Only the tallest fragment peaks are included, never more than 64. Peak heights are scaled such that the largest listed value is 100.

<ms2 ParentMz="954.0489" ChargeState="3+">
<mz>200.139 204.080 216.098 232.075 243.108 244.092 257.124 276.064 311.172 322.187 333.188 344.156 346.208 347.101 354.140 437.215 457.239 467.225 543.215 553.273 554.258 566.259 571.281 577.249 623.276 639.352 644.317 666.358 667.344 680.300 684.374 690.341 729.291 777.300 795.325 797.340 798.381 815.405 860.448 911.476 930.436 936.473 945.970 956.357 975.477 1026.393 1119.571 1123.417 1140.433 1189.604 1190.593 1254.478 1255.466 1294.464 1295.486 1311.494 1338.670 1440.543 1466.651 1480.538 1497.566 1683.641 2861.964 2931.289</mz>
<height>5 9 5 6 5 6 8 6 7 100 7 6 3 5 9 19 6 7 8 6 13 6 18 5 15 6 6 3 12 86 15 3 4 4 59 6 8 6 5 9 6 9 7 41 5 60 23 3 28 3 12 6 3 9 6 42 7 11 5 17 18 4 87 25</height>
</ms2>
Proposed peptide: LSQQNLMDC(cam)SWGEGNNAC(cam)DGGEDFR
Confidence: 0.99
Molecular formula: C114H170N36O45S3
Monoisotopic mass: 2859.1283 Da
Share of listed intensity explained: 67%
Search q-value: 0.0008
From protein: Counting factor associated protein D (NEMVEDRAFT_v1g185623, A7S4P4)
Residues: 376-400
Measured neutral mass: 2859.125 Da
Stretches of unproven order: L1-Q4, C9-S10, A17-C18, F24-R25
Ions assigned: 204.080 is int(AC(cam)-CO) | 216.098 is int(SQ) | 232.075 is int(AC(cam)) | 243.108 is int(QN) | 244.092 is int(GEG) | 257.124 is int(QQ) | 276.064 is int(DC(cam)) | 311.172 is b3-H2O | 322.187 is y2 | 344.156 is int(SQQ) | 347.101 is int(AC(cam)D) | 437.215 is y3 | 457.239 is b4 | 553.273 is b5-H2O | 554.258 is b5-NH3 | 566.259 is y4 | 571.281 is b5 | 623.276 is y5 | 666.358 is b6-H2O | 667.344 is b6-NH3 | 680.300 is y6 | 684.374 is b6 | 795.325 is y7 | 798.381 is b7-NH3 | 815.405 is b7 | 930.436 is b8 | 1026.393 is y9 | 1123.417 is y10-NH3 | 1140.433 is y10 | 1254.478 is y11 | 1294.464 is y12-NH3 | 1311.494 is y12 | 1440.543 is y13 | 1480.538 is y14-NH3 | 1497.566 is y14 | 1683.641 is y15

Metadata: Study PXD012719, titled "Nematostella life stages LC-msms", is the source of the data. In terms of species, the sample is from Nematostella vectensis. Peptides were generated by digestion with trypsin. Run on Q Exactive. These are deconvoluted peaks, so an ion of higher charge, the precursor included, can appear at its 1+ m/z.